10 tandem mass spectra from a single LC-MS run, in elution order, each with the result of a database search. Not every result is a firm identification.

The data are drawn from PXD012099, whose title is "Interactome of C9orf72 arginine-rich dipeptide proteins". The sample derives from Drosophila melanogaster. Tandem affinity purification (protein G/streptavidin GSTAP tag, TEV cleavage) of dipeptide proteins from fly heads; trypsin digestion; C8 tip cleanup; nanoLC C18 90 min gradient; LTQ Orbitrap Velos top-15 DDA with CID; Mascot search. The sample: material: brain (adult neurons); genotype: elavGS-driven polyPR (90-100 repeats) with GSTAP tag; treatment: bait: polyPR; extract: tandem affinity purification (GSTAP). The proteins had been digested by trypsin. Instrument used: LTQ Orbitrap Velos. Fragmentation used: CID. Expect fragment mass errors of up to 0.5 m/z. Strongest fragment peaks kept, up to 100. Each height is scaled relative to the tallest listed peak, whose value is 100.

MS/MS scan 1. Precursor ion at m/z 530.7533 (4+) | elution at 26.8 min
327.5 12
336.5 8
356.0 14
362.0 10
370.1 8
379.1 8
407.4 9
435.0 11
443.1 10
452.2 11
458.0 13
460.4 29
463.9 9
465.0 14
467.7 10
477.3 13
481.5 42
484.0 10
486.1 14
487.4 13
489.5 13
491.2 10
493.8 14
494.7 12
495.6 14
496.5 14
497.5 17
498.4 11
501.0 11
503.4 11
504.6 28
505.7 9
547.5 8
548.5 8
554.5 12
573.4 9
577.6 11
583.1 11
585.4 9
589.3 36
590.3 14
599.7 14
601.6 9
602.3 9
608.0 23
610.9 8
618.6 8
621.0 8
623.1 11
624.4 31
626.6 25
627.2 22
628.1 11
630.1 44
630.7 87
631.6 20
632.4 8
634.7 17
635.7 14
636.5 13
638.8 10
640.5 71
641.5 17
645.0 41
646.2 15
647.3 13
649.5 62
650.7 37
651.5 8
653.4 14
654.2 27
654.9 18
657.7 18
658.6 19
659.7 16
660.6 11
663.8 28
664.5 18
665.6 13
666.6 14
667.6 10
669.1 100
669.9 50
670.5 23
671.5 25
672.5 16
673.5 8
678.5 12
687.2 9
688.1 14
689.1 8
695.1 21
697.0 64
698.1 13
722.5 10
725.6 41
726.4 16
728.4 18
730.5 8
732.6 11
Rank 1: unassigned

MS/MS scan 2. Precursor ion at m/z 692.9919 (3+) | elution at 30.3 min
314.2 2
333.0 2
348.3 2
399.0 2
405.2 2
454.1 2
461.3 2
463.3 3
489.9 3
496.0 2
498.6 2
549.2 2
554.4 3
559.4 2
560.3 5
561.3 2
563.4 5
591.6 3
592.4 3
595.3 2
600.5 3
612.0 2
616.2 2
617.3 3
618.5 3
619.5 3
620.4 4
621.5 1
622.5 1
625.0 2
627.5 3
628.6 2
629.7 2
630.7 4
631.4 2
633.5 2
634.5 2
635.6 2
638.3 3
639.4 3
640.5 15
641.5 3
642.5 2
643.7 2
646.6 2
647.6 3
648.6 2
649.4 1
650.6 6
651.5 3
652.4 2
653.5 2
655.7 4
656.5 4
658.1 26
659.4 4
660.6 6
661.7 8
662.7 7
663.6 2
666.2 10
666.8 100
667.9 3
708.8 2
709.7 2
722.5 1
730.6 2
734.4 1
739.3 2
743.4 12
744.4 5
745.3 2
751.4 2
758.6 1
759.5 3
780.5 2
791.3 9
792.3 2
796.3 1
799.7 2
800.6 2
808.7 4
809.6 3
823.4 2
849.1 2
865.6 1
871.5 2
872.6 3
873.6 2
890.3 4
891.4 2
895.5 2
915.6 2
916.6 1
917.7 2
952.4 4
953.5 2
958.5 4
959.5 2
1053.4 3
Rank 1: GTRGEH(+57.02)TEAEGGVYDISNK
Reliability: unlikely, 10%
Lower-ranked matches: (+57.02)-GTRGEHTEAEGGVYDISNK, unlikely, 10%; GTRGEHTE(+57.02)AEGGVYDISNK, unlikely, 5%; GTRGE(+57.02)HTEAEGGVYDISNK, unlikely, 5%; other, likely, 70%
Same sequence; the site is what is uncertain.
Fragment assignments, taking the likeliest candidate: 461.3: y4, 739.3: y6, 952.4: y9, 640.5: y17+++, 953.5: y9 iso1

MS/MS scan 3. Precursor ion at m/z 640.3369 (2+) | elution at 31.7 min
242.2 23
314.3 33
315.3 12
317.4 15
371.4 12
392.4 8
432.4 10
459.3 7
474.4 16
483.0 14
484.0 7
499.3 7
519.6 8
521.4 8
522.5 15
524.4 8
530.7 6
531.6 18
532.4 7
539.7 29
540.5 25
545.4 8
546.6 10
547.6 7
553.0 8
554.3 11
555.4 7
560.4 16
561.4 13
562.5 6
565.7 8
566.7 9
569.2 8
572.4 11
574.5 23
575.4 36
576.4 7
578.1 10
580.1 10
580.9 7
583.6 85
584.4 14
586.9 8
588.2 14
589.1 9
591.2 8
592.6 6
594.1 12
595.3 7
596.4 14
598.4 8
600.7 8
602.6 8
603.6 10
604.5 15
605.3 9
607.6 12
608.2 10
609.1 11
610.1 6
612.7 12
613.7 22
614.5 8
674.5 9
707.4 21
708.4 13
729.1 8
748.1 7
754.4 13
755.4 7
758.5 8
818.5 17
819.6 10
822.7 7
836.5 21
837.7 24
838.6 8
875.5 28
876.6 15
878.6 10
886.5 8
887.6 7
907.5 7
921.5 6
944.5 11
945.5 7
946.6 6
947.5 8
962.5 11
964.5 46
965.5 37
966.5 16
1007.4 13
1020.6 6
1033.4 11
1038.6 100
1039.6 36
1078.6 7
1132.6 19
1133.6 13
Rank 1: ISNQEFKDAVK with an M+1 precursor
Reliability: confident, 99%
Elemental formula: C56H91N15O19; Order not shown by the fragments: A9-V10
Fragment assignments: 317.4: y3, 432.4: y4, 560.4: y5, 707.4: y6, 836.5: y7, 964.5: y8, 483.0: y8++, 1078.6: y9, 583.6: y10++, 572.4: b5, 962.5: b8, 1132.6: b10, 947.5: y8-NH3, 554.3: b5-H2O, 944.5: b8-H2O, 1133.6: b10 iso1

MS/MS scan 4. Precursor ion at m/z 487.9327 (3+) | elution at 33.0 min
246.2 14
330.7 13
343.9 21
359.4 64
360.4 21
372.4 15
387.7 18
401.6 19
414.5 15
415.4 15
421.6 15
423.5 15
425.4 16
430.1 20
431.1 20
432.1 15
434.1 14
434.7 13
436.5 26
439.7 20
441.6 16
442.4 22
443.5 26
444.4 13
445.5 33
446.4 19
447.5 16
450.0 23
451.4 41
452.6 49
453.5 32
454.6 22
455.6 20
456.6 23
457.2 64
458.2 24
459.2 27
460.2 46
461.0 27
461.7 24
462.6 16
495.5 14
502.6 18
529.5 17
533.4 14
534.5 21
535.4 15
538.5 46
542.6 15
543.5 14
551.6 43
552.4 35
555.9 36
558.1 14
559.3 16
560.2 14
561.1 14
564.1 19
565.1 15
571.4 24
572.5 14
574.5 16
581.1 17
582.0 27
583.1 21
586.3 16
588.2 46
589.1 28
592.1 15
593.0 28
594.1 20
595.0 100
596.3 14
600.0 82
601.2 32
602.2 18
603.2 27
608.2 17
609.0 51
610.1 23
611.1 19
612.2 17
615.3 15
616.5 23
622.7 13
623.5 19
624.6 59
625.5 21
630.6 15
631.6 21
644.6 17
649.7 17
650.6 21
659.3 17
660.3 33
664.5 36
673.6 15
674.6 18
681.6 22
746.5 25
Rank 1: KATSPDSSDVIIAR with an M+2 precursor
Reliability: likely, 80%
Lower-ranked matches: other, unlikely, 20%
Fragment assignments: 246.2: y2, 359.4: y3, 571.4: y5, 445.5: b9++, 551.6: b11++, 360.4: y3 iso1

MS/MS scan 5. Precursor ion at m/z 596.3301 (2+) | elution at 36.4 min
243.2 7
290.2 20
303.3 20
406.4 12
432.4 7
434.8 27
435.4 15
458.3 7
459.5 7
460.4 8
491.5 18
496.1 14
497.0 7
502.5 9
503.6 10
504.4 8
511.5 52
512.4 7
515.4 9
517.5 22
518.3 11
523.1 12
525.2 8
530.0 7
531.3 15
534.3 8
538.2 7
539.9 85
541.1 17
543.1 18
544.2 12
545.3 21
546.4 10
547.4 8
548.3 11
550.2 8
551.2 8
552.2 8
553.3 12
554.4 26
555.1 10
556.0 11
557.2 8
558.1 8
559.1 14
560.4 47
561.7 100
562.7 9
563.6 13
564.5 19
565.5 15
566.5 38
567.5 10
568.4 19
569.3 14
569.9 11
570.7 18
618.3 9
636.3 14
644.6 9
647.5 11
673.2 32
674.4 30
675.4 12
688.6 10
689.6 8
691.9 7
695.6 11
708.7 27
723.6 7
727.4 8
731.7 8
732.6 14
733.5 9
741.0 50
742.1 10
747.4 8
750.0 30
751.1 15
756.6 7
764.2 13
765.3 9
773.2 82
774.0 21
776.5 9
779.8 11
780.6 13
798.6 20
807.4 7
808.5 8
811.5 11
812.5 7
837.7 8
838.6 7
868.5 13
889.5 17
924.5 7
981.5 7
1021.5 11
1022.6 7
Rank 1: IPLH(+57.02)ELEQR
Reliability: possible, 40%
Lower-ranked matches: other, possible, 60%
Fragment assignments: 303.3: y2, 432.4: y3, 545.3: y4, 868.5: y6, 981.5: y7, 491.5: y7++, 539.9: y8++, 647.5: b5, 889.5: b7, 546.4: y4 iso1

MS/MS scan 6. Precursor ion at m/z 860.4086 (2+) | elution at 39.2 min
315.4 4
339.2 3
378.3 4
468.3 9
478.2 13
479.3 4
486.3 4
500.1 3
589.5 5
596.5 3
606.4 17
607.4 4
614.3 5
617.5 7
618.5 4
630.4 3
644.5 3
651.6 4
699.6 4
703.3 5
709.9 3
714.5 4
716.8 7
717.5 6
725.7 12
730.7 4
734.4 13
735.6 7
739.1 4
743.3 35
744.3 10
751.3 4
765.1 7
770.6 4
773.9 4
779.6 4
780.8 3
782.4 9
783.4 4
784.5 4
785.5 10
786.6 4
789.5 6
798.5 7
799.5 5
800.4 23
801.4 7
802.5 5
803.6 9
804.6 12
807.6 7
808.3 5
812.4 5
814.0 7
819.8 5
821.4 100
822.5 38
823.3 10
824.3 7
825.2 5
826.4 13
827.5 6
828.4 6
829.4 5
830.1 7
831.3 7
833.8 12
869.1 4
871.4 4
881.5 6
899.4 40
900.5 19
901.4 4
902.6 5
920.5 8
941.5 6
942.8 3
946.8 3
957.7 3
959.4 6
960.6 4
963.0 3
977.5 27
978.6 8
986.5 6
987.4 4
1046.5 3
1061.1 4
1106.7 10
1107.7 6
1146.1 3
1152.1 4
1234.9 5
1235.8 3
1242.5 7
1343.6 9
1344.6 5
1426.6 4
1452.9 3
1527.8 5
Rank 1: (+27.99)-QLSEQEGVSQQTTTR
Reliability: probable, 90%
Elemental formula: C68H114N22O30; Order not shown by the fragments: Q1-L2, S3-E4, T13-R15
Fragment assignments: 478.2: y4, 606.4: y5, 734.4: y6, 821.4: y7, 920.5: y8, 977.5: y9, 1106.7: y10, 725.7: y13++, 486.3: b4, 614.3: b5, 743.3: b6, 800.4: b7, 899.4: b8, 986.5: b9, 1242.5: b11, 1343.6: b12, 959.4: y9-H2O, 339.2: b3-H2O, 468.3: b4-H2O, 881.5: b8-H2O, 1426.6: b13-H2O, 871.4: a8, 782.4: b7-H2O or y14++, 479.3: y4 iso1, 607.4: y5 iso1, 735.6: y6 iso1, 744.3: b6 iso1, 801.4: b7 iso1, 822.5: y7 iso1, 900.5: b8 iso1, 978.6: y9 iso1, 987.4: b9 iso1, 1107.7: y10 iso1, 1344.6: b12 iso1

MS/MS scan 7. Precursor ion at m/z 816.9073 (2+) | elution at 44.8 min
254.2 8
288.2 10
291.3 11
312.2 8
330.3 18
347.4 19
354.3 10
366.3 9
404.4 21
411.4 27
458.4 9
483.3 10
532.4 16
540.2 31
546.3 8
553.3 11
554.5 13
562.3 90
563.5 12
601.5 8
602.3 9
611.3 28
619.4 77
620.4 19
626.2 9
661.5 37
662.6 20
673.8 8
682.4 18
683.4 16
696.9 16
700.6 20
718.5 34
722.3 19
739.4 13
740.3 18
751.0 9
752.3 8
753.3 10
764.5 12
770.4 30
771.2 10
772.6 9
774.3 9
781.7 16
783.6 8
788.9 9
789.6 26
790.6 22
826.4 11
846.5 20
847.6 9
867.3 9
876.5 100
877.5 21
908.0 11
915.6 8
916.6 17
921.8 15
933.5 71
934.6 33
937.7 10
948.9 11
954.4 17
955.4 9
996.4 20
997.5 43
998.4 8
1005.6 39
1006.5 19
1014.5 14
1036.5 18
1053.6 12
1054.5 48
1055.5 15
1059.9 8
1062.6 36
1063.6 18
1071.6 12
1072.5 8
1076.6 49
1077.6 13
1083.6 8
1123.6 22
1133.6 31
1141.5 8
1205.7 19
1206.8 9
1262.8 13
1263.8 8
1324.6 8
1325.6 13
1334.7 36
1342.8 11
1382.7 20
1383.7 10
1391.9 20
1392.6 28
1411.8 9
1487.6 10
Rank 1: no reliable match

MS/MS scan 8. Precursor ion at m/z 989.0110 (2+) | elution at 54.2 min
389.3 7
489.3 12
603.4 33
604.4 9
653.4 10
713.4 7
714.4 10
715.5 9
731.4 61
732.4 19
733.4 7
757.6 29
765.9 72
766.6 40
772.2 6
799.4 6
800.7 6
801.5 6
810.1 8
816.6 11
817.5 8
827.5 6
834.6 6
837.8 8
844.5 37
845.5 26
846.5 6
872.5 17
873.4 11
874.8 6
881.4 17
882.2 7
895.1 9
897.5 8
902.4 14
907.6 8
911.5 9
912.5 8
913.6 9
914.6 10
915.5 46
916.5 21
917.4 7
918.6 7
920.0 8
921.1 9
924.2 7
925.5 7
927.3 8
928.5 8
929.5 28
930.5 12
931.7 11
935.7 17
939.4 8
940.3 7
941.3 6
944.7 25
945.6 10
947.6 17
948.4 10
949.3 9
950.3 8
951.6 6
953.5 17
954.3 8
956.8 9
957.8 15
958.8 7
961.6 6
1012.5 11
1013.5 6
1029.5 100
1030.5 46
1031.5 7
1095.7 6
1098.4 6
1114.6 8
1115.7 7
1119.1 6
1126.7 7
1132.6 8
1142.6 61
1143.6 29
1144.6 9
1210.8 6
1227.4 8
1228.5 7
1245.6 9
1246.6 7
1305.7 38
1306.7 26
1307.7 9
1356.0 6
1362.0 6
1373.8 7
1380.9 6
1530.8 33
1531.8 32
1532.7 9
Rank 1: LTSGSPQYLNALQNSQVR with an M+1 precursor
Reliability: confident, 99%
Elemental formula: C84H138N26O29; Order not shown by the fragments: L1-T2, S3-S5, P6-Q7, S15-R18
Fragment assignments: 489.3: y4, 603.4: y5, 731.4: y6, 844.5: y7, 915.5: y8, 1029.5: y9, 1142.6: y10, 1305.7: y11, 1530.8: y13, 765.9: y13++, 881.4: y16++, 947.6: b9, 1132.6: b11, 1245.6: b12, 1373.8: b13, 713.4: y6-H2O, 714.4: y6-NH3, 827.5: y7-NH3, 897.5: y8-H2O, 816.6: b8-H2O, 929.5: b9-H2O, 1114.6: b11-H2O, 653.4: b7-H2O or y11++, 604.4: y5 iso1, 732.4: y6 iso1, 845.5: y7 iso1, 916.5: y8 iso1, 930.5: b9-H2O iso1, 948.4: b9 iso1, 1030.5: y9 iso1, 1143.6: y10 iso1, 1246.6: b12 iso1, 1306.7: y11 iso1, 1531.8: y13 iso1

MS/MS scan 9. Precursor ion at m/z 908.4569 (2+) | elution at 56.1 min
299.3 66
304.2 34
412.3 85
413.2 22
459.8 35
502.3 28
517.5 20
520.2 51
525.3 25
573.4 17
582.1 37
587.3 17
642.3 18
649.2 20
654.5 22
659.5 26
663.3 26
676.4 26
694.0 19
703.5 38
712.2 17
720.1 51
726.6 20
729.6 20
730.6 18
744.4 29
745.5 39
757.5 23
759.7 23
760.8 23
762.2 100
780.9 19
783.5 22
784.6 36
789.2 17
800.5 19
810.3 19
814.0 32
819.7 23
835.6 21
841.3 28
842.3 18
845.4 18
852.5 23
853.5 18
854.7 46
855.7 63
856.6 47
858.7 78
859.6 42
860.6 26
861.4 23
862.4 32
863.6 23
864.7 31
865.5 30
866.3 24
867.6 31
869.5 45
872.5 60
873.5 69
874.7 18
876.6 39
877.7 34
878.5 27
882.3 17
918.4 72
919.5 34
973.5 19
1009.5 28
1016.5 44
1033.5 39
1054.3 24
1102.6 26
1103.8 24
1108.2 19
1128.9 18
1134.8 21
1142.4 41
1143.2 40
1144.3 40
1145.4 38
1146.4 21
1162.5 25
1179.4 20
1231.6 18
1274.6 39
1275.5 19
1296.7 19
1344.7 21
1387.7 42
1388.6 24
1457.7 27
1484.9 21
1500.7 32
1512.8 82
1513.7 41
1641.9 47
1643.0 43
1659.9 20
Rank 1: (+57.02)-IQLLEEDLERSEER
Reliability: likely, 70%
Lower-ranked matches: other, unlikely, 30%
Fragment assignments: 304.2: y2, 520.2: y4, 676.4: y5, 918.4: y7, 459.8: y7++, 1033.5: y8, 517.5: y8++, 1162.5: y9, 582.1: y9++, 759.7: y12++, 299.3: b2, 412.3: b3, 525.3: b4, 654.5: b5, 783.5: b6, 1296.7: b10, 1512.8: b12, 1641.9: b13, 502.3: y4-H2O, 413.2: b3 iso1, 919.5: y7 iso1, 1513.7: b12 iso1, 1643.0: b13 iso1

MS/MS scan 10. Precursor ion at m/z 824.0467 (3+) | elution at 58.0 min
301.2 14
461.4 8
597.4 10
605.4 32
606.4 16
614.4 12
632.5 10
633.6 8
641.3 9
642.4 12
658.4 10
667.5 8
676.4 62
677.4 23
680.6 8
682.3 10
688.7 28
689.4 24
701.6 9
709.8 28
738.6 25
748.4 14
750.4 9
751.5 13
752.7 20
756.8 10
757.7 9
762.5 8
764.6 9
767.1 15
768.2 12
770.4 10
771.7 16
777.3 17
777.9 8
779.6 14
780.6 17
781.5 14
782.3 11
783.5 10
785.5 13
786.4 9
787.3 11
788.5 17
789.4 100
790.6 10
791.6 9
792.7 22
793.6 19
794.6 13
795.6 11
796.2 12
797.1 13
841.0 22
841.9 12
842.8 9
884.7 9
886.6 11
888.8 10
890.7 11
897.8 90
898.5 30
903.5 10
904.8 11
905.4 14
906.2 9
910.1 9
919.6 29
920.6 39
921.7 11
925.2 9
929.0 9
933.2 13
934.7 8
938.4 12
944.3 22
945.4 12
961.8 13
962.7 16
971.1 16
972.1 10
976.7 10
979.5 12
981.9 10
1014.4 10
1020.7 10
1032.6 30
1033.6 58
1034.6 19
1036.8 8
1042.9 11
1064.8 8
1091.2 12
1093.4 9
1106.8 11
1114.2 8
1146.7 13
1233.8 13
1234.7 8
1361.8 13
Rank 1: VTANDAGWYQC(+57.02)TAQNIAGSTANR with an M+1 precursor
Reliability: probable, 85%
Lower-ranked matches: other, unlikely, 15%
Elemental formula: C102H157N33O37S; Order not shown by the fragments: V1-G7, W8-Q14, T20-R23
Fragment assignments: 461.4: y4, 605.4: y6, 676.4: y7, 789.4: y8, 903.5: y9, 920.6: y16++, 841.0: b15++, 897.8: b16++, 933.2: b17++, 961.8: b18++, 1033.6: y19-H2O++, 606.4: y6 iso1, 677.4: y7 iso1